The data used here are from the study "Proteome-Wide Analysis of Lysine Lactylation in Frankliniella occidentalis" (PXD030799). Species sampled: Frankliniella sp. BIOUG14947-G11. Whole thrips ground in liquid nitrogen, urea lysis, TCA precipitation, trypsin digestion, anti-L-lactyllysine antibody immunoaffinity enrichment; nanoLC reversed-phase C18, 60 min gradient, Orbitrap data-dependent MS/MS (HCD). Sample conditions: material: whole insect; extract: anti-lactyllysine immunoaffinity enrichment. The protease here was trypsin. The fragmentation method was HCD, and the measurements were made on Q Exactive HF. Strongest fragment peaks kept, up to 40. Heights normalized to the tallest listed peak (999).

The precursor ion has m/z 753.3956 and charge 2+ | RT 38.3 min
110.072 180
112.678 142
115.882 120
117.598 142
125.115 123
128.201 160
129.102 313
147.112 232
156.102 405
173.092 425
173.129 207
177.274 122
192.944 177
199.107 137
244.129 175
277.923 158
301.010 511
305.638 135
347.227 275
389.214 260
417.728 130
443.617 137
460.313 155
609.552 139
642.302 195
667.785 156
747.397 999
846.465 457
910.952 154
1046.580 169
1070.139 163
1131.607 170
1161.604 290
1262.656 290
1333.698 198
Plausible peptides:
1. TAATDK(lac)VSSAIGNAK [0.90]
Modifications: lactylation on K6
Share of listed intensity explained: 49%
Backbone bonds with an ion: 8 of 14
Precursor neutral mass: 1504.777 Da
Labelled peaks:
110.072 180 n/a
112.678 142 n/a
115.882 120 n/a
117.598 142 n/a
125.115 123 n/a
128.201 160 n/a
129.102 313 y1-H2O
147.112 232 y1
156.102 405 n/a
173.092 425 b2
173.129 207 n/a
177.274 122 n/a
192.944 177 n/a
199.107 137 n/a
244.129 175 b3
277.923 158 n/a
301.010 511 n/a
305.638 135 n/a
347.227 275 n/a
389.214 260 y4
417.728 130 n/a
443.617 137 n/a
460.313 155 n/a
609.552 139 n/a
642.302 195 b6-H2O
667.785 156 n/a
747.397 999 y8
846.465 457 y9
910.952 154 n/a
1046.580 169 y10
1070.139 163 n/a
1131.607 170 n/a
1161.604 290 y11
1262.656 290 y12
1333.698 198 y13